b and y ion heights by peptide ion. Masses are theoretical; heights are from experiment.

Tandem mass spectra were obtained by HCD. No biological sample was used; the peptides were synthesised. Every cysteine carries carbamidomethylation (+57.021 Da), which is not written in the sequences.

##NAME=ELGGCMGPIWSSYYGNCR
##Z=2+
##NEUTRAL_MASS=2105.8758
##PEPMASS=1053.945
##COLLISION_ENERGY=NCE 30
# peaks
175.119(9%) (y1+)
243.134(6%) (b2+)
335.150(9%) (y2+)
357.177(2%) (b4+)
449.193(6%) (y3+)
506.214(41%) (y4+)
517.208(6%) (b5+)
648.248(3%) (b6+)
669.277(32%) (y5+)
701.814(3%) (y11++)
705.269(2%) (b7+)
730.325(3%) (y12++)
832.341(26%) (y6+)
915.406(7%) (b9+)
919.373(46%) (y7+)
1006.405(89%) (y8+)
1192.484(100%) (y9+)
1305.568(6%) (y10+)
1402.621(50%) (y11+)
1459.642(61%) (y12+)
1590.683(16%) (y13+)

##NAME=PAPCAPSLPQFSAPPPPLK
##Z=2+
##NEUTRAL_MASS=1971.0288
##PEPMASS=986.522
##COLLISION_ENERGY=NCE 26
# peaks
147.113(1%) (y1+)
169.097(2%) (b2+)
357.250(1%) (y3+)
426.181(3%) (b4+)
454.302(2%) (y4+)
497.218(21%) (b5+)
551.355(3%) (y5+)
594.270(1%) (b6+)
648.408(17%) (y6+)
681.302(1%) (b7+)
719.445(1%) (y7+)
738.417(3%) (y14++)
773.935(3%) (y15++)
794.387(11%) (b8+)
806.477(1%) (y8+)
853.950(1%) (y16++)
902.477(100%) (y17++)
937.995(6%) (y18++)
953.545(2%) (y9+)
1178.657(28%) (y11+)
1253.598(1%) (b12+)
1291.741(1%) (y12+)
1324.635(5%) (b13+)
1378.773(1%) (y13+)
1475.826(22%) (y14+)
1546.863(2%) (y15+)

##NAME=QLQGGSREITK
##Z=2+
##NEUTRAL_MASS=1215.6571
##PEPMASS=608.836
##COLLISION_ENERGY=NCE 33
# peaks
147.113(39%) (y1+)
242.150(25%) (b2+)
248.160(36%) (y2+)
488.265(22%) (y9++)
535.783(12%) (b10++)
544.807(12%) (y10++)
790.442(14%) (y7+)
847.463(94%) (y8+)
969.511(14%) (b9+)
975.522(100%) (y9+)
1088.606(15%) (y10+)